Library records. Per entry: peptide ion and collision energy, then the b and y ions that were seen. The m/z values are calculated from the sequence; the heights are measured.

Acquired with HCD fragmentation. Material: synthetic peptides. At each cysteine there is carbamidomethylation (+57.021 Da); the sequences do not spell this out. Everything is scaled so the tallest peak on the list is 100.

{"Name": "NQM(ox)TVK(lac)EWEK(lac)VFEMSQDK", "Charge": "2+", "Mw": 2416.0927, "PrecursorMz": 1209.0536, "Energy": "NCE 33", "mz_array": [147.113, 243.109, 390.144, 477.230, 491.192, 608.271, 737.313, 884.382, 983.450, 1627.731], "intensity_array": [20, 61, 41, 47, 26, 68, 39, 100, 72, 31], "annotation": ["y1", "b2", "b3", "y4", "b4", "y5", "y6", "y7", "y8", "y12"]}

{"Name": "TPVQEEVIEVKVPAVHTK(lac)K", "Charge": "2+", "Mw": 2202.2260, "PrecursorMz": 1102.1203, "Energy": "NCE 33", "mz_array": [147.113, 199.108, 298.176, 347.229, 426.235, 448.277, 555.277, 684.320], "intensity_array": [35, 16, 33, 100, 12, 75, 18, 22], "annotation": ["y1", "b2", "b3", "y2", "b4", "y3", "b5", "b6"]}

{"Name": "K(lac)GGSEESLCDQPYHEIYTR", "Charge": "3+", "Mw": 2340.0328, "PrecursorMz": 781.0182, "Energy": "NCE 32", "mz_array": [175.119, 258.145, 276.167, 315.166, 374.161, 402.198, 409.711, 430.703, 439.230, 491.243, 531.241, 539.769, 552.314, 603.799, 661.312, 681.357, 747.316, 797.870, 818.416, 830.849, 860.400, 981.479, 1033.444, 1042.455, 1070.966, 1078.532, 1206.590, 1321.617], "intensity_array": [100, 54, 17, 48, 2, 10, 9, 1, 45, 1, 7, 7, 10, 17, 16, 32, 8, 4, 34, 2, 7, 15, 6, 23, 44, 68, 7, 14], "annotation": ["y1", "b2", "y2", "b3", "b7 2+", "b4", "y6 2+", "b8 2+", "y3", "y7 2+", "b5", "y8 2+", "y4", "y9 2+", "y10 2+", "y5", "b7", "y12 2+", "y6", "b14 2+", "b8", "y7", "b17 2+", "y17 2+", "y18 2+", "y8", "y9", "y10"]}

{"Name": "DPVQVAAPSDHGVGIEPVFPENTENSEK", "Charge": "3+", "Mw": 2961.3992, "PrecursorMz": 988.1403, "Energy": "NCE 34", "mz_array": [147.113, 213.087, 312.155, 440.214, 539.282, 980.468, 1047.459, 1141.532, 1194.527, 1390.649], "intensity_array": [48, 46, 62, 78, 24, 26, 100, 28, 33, 38], "annotation": ["y1", "b2", "b3", "b4", "b5", "b10", "y9", "y21 2+", "y10", "y12"]}

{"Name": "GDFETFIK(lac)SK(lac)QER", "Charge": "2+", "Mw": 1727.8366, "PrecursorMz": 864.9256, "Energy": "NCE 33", "mz_array": [175.119, 304.162, 320.124, 432.220, 719.368, 810.367, 919.484, 1032.568, 1179.637, 1280.684, 1554.732], "intensity_array": [100, 18, 13, 8, 32, 58, 45, 35, 26, 21, 30], "annotation": ["y1", "y2", "b3", "y3", "y5", "b7", "y6", "y7", "y8", "y9", "b12"]}

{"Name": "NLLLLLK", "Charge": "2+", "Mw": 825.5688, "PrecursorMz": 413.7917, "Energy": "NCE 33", "mz_array": [147.113, 228.134, 260.197, 341.218, 373.281, 454.302, 486.365, 567.386], "intensity_array": [20, 72, 34, 100, 16, 18, 7, 2], "annotation": ["y1", "b2", "y2", "b3", "y3", "b4", "y4", "b5"]}

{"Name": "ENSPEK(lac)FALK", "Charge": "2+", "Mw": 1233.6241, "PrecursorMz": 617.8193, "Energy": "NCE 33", "mz_array": [147.113, 244.093, 260.197, 331.125, 331.234, 452.761, 478.302, 496.277, 678.419, 807.461, 904.514, 991.546, 1105.589], "intensity_array": [71, 27, 87, 6, 58, 83, 40, 12, 46, 36, 100, 39, 1], "annotation": ["y1", "b2", "y2", "b3", "y3", "y7 2+", "y4", "y8 2+", "y5", "y6", "y7", "y8", "y9"]}

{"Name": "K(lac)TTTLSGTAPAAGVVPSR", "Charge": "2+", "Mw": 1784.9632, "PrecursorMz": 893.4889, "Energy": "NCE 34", "mz_array": [175.119, 262.151, 302.171, 359.204, 403.219, 427.248, 458.272, 504.266, 557.341, 585.317, 614.362, 617.350, 685.399, 704.383, 756.436, 761.404, 793.431, 853.489, 924.526, 933.489, 1025.574, 1082.595, 1169.627, 1282.711, 1383.759, 1484.807, 1585.854], "intensity_array": [5, 1, 21, 28, 12, 1, 11, 5, 2, 1, 8, 1, 5, 1, 3, 1, 1, 64, 24, 1, 15, 50, 100, 27, 17, 17, 4], "annotation": ["y1", "y2", "b2", "y3", "b3", "y9 2+", "y4", "b4", "y5", "y13 2+", "y6", "b5", "y7", "b6", "y8", "b7", "y17 2+", "y9", "y10", "b9", "y11", "y12", "y13", "y14", "y15", "y16", "y17"]}

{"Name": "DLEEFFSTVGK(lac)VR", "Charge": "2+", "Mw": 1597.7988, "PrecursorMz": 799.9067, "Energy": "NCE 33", "mz_array": [175.119, 229.118, 274.187, 358.161, 474.303, 487.203, 531.325, 630.393, 634.272, 731.441, 781.340, 818.473, 965.541, 1112.610, 1241.652, 1370.695], "intensity_array": [25, 49, 13, 31, 10, 23, 57, 25, 8, 33, 4, 100, 100, 60, 31, 11], "annotation": ["y1", "b2", "y2", "b3", "y3", "b4", "y4", "y5", "b5", "y6", "b6", "y7", "y8", "y9", "y10", "y11"]}

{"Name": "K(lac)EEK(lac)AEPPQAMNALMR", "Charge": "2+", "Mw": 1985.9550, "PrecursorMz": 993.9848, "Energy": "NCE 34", "mz_array": [175.119, 306.159, 330.166, 419.243, 459.209, 490.281, 516.260, 564.786, 604.324, 659.325, 730.362, 735.364, 806.401, 859.404, 934.460, 1031.512, 1128.565, 1257.608, 1328.645, 1528.761, 1657.804], "intensity_array": [6, 3, 19, 2, 21, 1, 2, 8, 3, 4, 3, 3, 5, 2, 2, 8, 100, 13, 14, 4, 3], "annotation": ["y1", "y2", "b2", "y3", "b3", "y4", "y9 2+", "y10 2+", "y5", "b4", "b5", "y6", "y7", "b6", "y8", "y9", "y10", "y11", "y12", "y13", "y14"]}

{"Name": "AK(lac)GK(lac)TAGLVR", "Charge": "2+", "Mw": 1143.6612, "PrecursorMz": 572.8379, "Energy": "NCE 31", "mz_array": [175.119, 272.160, 274.187, 329.182, 387.271, 444.293, 515.330, 529.298, 537.319, 616.378, 630.346, 701.383, 816.494, 871.488, 873.515, 1073.631], "intensity_array": [41, 58, 4, 12, 1, 10, 22, 9, 12, 34, 1, 1, 8, 7, 100, 1], "annotation": ["y1", "b2", "y2", "b3", "y3", "y4", "y5", "b4", "y9 2+", "y6", "b5", "b6", "y7", "b8", "y8", "y9"]}

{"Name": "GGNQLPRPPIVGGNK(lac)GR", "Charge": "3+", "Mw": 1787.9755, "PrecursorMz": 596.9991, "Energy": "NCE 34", "mz_array": [115.050, 175.119, 229.093, 232.140, 302.164, 330.675, 357.152, 380.209, 410.725, 459.251, 470.236, 485.277, 515.793, 533.804, 546.299, 567.289, 603.321, 611.854, 660.381, 716.923, 723.390, 759.411, 780.952, 837.974, 872.495, 969.548, 1030.579, 1066.600, 1129.648], "intensity_array": [3, 4, 7, 2, 1, 1, 6, 1, 2, 10, 3, 1, 1, 8, 1, 1, 5, 5, 100, 28, 2, 14, 7, 1, 1, 2, 4, 20, 1], "annotation": ["b2", "y1", "b3", "y2", "y5 2+", "y6 2+", "b4", "y7 2+", "b8 2+", "b9 2+", "b5", "y9 2+", "b10 2+", "y10 2+", "y4", "b6", "y5", "y11 2+", "y12 2+", "y13 2+", "b7", "y7", "y14 2+", "y15 2+", "y8", "y9", "b10", "y10", "b11"]}

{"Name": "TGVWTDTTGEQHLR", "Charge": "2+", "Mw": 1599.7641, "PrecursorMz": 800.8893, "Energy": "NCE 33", "mz_array": [159.076, 175.119, 258.145, 288.203, 545.272, 660.299, 682.363, 941.480], "intensity_array": [20, 100, 78, 13, 31, 18, 18, 13], "annotation": ["b2", "y1", "b3", "y2", "b5", "b6", "y5", "y8"]}

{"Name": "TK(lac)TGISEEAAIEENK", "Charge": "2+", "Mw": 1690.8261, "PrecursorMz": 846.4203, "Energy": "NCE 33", "mz_array": [147.113, 261.156, 302.171, 390.198, 403.219, 460.240, 519.241, 632.325, 703.362, 774.399, 903.442, 1032.484, 1119.516, 1289.622, 1390.670], "intensity_array": [31, 30, 100, 18, 39, 18, 41, 28, 25, 28, 24, 17, 86, 37, 76], "annotation": ["y1", "y2", "b2", "y3", "b3", "b4", "y4", "y5", "y6", "y7", "y8", "y9", "y10", "y12", "y13"]}